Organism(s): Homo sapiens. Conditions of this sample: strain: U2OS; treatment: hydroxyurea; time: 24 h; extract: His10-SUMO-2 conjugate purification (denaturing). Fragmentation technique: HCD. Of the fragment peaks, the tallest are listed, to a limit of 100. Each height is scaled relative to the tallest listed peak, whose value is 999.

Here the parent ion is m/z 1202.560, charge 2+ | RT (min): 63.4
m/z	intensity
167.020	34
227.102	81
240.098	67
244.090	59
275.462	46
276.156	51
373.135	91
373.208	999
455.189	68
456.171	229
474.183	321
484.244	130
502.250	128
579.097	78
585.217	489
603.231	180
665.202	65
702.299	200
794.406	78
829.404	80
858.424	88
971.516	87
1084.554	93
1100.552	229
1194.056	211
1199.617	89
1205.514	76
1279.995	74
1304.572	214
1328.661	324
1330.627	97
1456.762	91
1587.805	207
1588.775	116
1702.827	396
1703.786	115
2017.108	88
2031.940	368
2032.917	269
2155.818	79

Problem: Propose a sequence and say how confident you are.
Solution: (ac)-SQDTEVDMKEVELNELEPEK
Chance of being right: 99%

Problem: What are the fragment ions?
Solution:
227.102  int(EP)
240.098  b2-H2O
276.156  y2
373.135  b3
373.208  y3
456.171  b4-H2O
474.183  b4
484.244  y4-H2O
502.250  y4
585.217  b5-H2O
603.231  b5
702.299  b6
794.406  y13++
858.424  y7
971.516  y8
1100.552  y9
1194.056  prec-NH3++
1199.617  y10
1205.514  b10
1304.572  b11
1328.661  y11
1456.762  y12
1587.805  y13
1702.827  y14
2031.940  b17

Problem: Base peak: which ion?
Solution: The peak at m/z 373.208 is assigned to y3, which represents the last 3 residues (PEK), charge 1+.

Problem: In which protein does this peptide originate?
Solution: Amino acid transporter heavy chain SLC3A2 (SLC3A2, P08195), residues 103 to 122.